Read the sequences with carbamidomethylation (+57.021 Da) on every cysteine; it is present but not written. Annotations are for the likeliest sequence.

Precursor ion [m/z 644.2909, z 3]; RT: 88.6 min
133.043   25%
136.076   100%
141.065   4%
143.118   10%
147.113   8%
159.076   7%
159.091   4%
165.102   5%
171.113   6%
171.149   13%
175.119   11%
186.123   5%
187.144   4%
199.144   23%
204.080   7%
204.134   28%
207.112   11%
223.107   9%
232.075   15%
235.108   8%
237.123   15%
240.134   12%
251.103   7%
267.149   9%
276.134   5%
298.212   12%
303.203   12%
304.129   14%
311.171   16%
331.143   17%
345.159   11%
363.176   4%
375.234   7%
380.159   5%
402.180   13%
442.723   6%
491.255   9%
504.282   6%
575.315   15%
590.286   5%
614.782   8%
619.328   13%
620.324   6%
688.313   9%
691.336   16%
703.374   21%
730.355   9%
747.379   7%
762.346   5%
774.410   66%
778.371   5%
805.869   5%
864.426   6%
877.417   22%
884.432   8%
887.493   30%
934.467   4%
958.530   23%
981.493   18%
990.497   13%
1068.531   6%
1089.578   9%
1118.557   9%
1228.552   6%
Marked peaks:
147.113 → y1
204.134 → y2
303.203 → y3
619.328 → y7
747.379 → y8
884.432 → y9
442.723 → y9 2+
981.493 → y10
1068.531 → y11
1228.552 → y12
614.782 → y12 2+
688.313 → y13 2+
159.076 → b2
186.123 → y2-H2O
730.355 → y8-NH3
141.065 → b2-H2O
304.129 → b3-H2O
345.159 → int. GMVG
363.176 → int. PHQ
133.043 → imm C(cam)
136.076 → imm Y
ID: GTYSFFCSPHQGAGMVGK [99%]
Mods: only the fixed ones | Theoretical neutral mass: 1929.8502 Da | Precursor error: +0.4 ppm | Explained intensity: 37% | Bond coverage: 11 of 17 | Precursor neutral mass: 1929.851 Da
Further peaks fit a co-eluting peptide: GLCAIAQAESLR, charge 2, m/z 644.84; its peaks: b2 171.113, y1 175.119, b3 331.143, y3 375.234, b4 402.180, y5 575.315, y6 703.374, y7 774.410, y8 887.493, y9 958.530, y10 1118.557

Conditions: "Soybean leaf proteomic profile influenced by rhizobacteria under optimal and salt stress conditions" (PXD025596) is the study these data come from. Taxon: Glycine max. The protein sample was treated with trypsin for digestion. Acquisition instrument: Q Exactive HF.